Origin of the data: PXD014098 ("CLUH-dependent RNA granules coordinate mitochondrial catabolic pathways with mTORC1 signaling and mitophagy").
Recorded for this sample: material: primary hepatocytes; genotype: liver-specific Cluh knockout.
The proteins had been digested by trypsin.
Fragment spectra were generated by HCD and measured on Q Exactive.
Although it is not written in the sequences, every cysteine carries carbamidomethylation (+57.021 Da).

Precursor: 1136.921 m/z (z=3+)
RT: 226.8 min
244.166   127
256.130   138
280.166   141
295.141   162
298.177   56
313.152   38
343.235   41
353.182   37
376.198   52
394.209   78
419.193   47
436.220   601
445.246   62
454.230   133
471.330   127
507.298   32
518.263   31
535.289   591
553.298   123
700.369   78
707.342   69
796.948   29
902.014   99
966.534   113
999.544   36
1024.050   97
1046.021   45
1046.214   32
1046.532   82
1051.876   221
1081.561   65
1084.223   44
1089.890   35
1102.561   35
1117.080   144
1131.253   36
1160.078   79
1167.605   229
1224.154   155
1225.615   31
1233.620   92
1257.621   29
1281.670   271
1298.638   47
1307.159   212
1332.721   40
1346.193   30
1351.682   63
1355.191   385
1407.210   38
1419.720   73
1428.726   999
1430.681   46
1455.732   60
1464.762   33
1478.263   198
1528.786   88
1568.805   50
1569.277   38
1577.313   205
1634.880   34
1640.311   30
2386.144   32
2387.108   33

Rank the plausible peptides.
[+42.0106]-VNPTVFFDITADDEPLGRVSFELFADKVPK
Confidence in the match: 99%

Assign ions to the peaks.
1428.726: y25^2
436.220: b4-18
535.289: b5-18
1355.191: y24^2
1281.670: y23^2
1167.605: y21^2
1051.876: y28^3
1577.313: y28^2
1478.263: y26^2
295.141: int(NPT-18)
1224.154: y22^2
1117.080: y20^2
280.166: int(PTV-18)
256.130: b2
454.230: b4
471.330: y4
244.166: y2
553.298: b5
966.534: y17^2
902.014: y16^2
1024.050: y18^2
1528.786: y27^2
700.369: b6
1419.720: y25-18^2
707.342: int(PTVFFD)
1081.561: y19^2
445.246: int(PTVF)
298.177: int(PTV)
1568.805: y28-17^2
343.235: y3
313.152: int(NPT)
353.182: b3
1131.253: prec-17^3
1089.890: y29^3
1346.193: y24-18^2
796.948: y14^2